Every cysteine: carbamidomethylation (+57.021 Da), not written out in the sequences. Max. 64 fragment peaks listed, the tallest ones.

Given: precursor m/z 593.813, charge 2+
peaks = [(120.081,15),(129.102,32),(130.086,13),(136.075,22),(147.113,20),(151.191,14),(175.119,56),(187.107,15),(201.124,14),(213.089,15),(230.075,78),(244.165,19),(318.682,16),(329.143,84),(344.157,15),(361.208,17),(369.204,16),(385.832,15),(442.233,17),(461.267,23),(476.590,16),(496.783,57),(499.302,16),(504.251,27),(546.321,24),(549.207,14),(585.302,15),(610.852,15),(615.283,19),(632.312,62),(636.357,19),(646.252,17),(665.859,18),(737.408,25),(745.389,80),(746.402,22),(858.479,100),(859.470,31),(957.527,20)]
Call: NDVLLQQGGSR - very high, 99%
Formula: C48H83N17O18
Calculated monoisotopic mass: 1185.6102 Da
Matched intensity: 48%
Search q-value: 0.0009
From protein: Nuclear pore complex protein 15 (npp-15, P34343)
Residues: 826-836
Species: Caenorhabditis elegans
Measured neutral mass: 1185.611 Da
Assignments:
| m/z | ion |
|---|---|
| 175.119 | y1 |
| 230.075 | b2 |
| 329.143 | b3 |
| 442.233 | b4 |
| 504.251 | y5 |
| 585.302 | p-17(2+) |
| 615.283 | y6-17 |
| 632.312 | y6 |
| 745.389 | y7 |
| 858.479 | y8 |

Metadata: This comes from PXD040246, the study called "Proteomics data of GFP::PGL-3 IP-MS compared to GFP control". The sample was sourced from Caenorhabditis elegans. For digestion, trypsin was used. Fragmentation by HCD; spectra measured on Orbitrap Exploris 480.